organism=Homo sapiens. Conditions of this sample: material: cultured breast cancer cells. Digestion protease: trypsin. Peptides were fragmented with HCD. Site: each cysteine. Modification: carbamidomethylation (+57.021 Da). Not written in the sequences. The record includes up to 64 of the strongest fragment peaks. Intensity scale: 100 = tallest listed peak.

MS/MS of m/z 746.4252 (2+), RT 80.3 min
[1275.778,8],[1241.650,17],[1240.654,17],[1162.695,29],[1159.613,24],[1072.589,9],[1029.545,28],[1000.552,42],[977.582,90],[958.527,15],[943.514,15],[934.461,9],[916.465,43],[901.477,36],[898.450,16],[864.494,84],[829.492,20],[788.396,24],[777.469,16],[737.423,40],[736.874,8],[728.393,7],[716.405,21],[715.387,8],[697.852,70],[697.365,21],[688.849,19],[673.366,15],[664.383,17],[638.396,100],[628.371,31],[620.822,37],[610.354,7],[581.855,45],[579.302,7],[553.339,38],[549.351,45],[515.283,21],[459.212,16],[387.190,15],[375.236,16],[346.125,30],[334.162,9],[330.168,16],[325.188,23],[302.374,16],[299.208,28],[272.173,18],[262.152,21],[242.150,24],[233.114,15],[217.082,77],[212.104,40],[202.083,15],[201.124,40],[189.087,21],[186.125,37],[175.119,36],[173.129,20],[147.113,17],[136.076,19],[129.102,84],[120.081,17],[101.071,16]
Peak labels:
120.081 F immonium
173.129 LS-28 internal
175.119 y1
186.125 GK internal
189.087 a2
201.124 LS internal
217.082 b2
299.208 LGK internal
330.168 b3
387.190 b4
515.283 b5
549.351 y4
553.339 y9^2
581.855 y10^2
610.354 b6-18
628.371 b6
638.396 y11^2
664.383 y5
715.387 b7
737.423 p-18^2
777.469 y6
864.494 y7
943.514 b9
977.582 y8
1162.695 y10
1275.778 y11
ID: SELGKLSLDKVFR 0.90
PTMs: none | Formula: C67H114N18O20 | Theoretical neutral mass: 1490.8457 Da | Precursor mass error: -6.6 ppm | Cleavages seen: 9 of 12 | From protein: Stomatin-like protein 2, mitochondrial (STOML2, Q9UJZ1) | Observed mass: 1490.836 Da